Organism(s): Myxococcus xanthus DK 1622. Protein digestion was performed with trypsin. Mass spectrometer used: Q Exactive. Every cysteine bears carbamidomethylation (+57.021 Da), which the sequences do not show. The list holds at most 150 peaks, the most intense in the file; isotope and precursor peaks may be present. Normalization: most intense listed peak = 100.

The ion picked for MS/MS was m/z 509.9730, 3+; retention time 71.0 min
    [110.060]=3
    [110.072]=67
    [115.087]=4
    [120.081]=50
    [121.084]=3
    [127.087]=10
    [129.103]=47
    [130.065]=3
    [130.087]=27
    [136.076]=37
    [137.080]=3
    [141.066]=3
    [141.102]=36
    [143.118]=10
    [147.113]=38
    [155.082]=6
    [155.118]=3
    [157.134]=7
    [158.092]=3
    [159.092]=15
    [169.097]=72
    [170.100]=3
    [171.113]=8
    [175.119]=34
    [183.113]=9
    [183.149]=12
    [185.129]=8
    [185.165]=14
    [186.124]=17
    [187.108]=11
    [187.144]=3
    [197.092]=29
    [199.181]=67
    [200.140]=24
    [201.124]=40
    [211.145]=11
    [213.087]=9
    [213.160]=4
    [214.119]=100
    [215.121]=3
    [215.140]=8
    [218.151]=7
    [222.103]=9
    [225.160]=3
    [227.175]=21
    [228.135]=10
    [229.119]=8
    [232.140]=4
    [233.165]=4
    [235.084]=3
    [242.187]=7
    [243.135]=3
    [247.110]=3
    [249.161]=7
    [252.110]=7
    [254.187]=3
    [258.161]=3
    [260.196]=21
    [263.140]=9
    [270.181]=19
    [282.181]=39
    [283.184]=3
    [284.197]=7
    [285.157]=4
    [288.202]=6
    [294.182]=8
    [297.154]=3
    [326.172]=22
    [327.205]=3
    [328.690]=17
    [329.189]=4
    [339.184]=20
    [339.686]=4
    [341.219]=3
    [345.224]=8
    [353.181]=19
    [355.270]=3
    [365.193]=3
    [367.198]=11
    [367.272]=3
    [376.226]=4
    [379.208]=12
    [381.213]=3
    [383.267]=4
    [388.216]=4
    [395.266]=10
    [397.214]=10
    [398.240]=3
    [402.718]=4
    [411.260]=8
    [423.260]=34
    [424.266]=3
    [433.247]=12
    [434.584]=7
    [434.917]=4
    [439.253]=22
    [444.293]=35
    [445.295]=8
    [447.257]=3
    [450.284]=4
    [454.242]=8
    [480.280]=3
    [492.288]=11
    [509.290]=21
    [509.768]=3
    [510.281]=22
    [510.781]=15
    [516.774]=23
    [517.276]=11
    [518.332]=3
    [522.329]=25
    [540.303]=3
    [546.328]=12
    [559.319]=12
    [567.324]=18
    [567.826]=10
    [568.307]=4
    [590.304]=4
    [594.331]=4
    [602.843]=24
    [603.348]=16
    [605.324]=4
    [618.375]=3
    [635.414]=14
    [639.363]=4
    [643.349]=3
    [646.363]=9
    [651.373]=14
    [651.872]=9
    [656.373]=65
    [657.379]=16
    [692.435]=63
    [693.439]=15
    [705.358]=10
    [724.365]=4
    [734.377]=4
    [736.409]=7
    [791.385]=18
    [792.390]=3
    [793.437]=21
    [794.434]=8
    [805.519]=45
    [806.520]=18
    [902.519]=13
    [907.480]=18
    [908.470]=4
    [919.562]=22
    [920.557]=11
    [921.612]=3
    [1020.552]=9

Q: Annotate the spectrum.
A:
* 110.07 = Imm-H
* 199.18 = a2
* 656.37 = y6
* 282.18 = int LPA
* 444.29 = y4
* 175.12 = y1
* 602.84 = y11 2+
* 227.18 = b2
* 793.44 = y7
* 270.18 = int VGL
* 567.32 = y10 2+
* 907.48 = y8
* 328.69 = y6 2+
* 657.38 = y6 isotope
* 603.35 = y11 2+ isotope
* 651.37 = y12 2+
* 559.32 = y5
* 395.27 = b4
* 567.83 = y10 2+ isotope
* 1020.55 = y9
* 646.36 = int PALLNH
* 651.87 = y12 2+ isotope
* 345.22 = y3
* 445.30 = y4 isotope
* 794.43 = y7 isotope
* 454.24 = y8 2+
* 434.58 = y12 3+
* 288.20 = y2
* 594.33 = y11-NH3 2+
* 434.92 = y12 3+ isotope
* 329.19 = y6 2+ isotope
* 388.22 = y7-H2O 2+
* 283.18 = int LPA isotope
* 158.09 = y1-NH3
* 341.22 = int LLN
* 365.19 = int LNH
* 367.27 = a4

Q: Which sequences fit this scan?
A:
#1 LLPALLNHPDVGLR [99%]
Probably mixed in: VNLGLVYLK/2 at m/z 509.82, with y1 147.11, b2 214.12, y2 260.20, b3 327.21, y3 423.26, y4 522.33, y5 635.41, y6 692.44, y7 805.52, y8 919.56